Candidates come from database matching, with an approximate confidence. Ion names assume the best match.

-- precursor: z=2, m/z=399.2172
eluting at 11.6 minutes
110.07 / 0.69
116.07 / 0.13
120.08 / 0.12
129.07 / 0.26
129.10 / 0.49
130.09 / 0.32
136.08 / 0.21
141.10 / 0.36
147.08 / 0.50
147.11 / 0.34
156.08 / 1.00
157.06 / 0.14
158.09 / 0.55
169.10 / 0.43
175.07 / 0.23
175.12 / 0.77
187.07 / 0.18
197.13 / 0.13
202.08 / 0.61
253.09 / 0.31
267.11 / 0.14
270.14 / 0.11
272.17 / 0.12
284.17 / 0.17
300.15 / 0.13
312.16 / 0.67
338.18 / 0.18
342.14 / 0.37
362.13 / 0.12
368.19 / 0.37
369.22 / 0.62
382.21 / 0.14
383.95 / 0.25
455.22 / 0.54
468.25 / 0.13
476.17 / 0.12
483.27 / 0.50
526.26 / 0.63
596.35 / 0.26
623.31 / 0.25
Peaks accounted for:
ion	m/z
y1-NH3	158.09
y1	175.12
b2	202.08
y2	272.17
y3	369.22
y4	483.27
b5	526.26
y5	596.35
b6	623.31
Putative peptide: SNINPPR (99%)
Modified residues: none
Error: +0.9 ppm
Intensity explained: 32%
Cleavages seen: 5 of 6
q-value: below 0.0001
Observed mass: 796.420 Da
Order not shown by the fragments: S1-N2

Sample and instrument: Protein cleavage by trypsin. Tandem mass spectra were obtained on Q Exactive by means of HCD fragmentation.